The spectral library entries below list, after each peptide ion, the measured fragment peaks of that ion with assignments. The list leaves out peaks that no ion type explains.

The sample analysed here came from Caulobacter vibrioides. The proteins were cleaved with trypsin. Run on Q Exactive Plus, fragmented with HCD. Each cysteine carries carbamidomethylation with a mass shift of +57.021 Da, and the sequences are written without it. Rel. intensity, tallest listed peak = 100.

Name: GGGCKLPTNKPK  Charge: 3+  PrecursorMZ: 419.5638
70.066 100 imm. P
84.081 34 imm. K-NH3
86.097 51 imm. L/I
87.056 52 a2
115.050 52 b2
129.102 98 y1-H2O
130.087 4 y1-NH3
133.043 13 imm. C(cam)
147.113 9 y1
171.113 4 int PT-CO
172.071 4 b3
190.065 4 int GC-CO
199.107 3 int PT
218.060 7 int GC
226.154 10 y2-H2O
243.145 11 int NK
244.165 28 y2
275.081 4 int GGC
289.133 8 int CK
295.139 5 int PTN-H2O
304.108 5 a4
313.150 4 int PTN
332.102 13 b4
333.701 4 y6-H2O++
342.704 10 y6++
344.193 3 int TNK
346.153 4 int GCK
372.261 6 y3
381.549 3 y10+++
402.217 4 int CKL
441.246 10 int PTNK
454.290 4 y8-H2O++
459.238 8 int GCKL
460.193 6 b5
486.304 10 y4
534.305 3 y9-H2O++
573.280 13 b6
587.350 12 y5
666.397 8 y6-H2O
684.403 20 y6
Probability: 99%

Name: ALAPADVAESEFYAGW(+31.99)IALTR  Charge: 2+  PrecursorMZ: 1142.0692
157.134 16 a2
169.097 19 int AP
175.119 12 y1
185.128 33 b2
240.134 8 int APA
256.166 11 b3
276.166 17 y2
284.124 100 int PAD
286.139 6 int ADV
300.155 2 int VAE
325.222 2 a4
353.217 6 b4
355.160 23 int APAD
383.192 38 int PADV
389.250 11 y3
424.255 4 b5
454.229 39 int PADVA
460.287 25 y4
521.272 8 b6-H2O
539.280 2 b6
573.374 7 y5
583.270 21 int PADVAE
610.357 2 a7
620.340 5 b7-H2O
638.349 10 b7
709.389 3 b8
774.413 21 y6-NH3
791.435 5 y6
848.461 36 y7
919.500 43 y8
1005.482 5 y18-H2O++
1014.487 9 y18++
1082.562 46 y9
1229.630 49 y10
1358.673 34 y11
1445.704 72 y12
1556.736 5 y13-H2O
1574.746 52 y13
1645.787 89 y14
1744.842 23 y15
1859.884 17 y16
1930.921 7 y17
Probability: 90%

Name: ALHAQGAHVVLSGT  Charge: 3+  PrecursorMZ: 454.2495
102.055 22 y1-H2O
110.072 86 imm. H
120.066 52 y1
157.134 40 a2
159.076 100 y2-H2O
177.089 7 y2
185.128 10 b2
201.123 10 int LS
246.108 32 y3-H2O
322.186 10 b3
393.704 76 b8++
443.239 41 b9++
492.775 10 b10++
649.341 12 b7
786.410 8 b8
Probability: 99%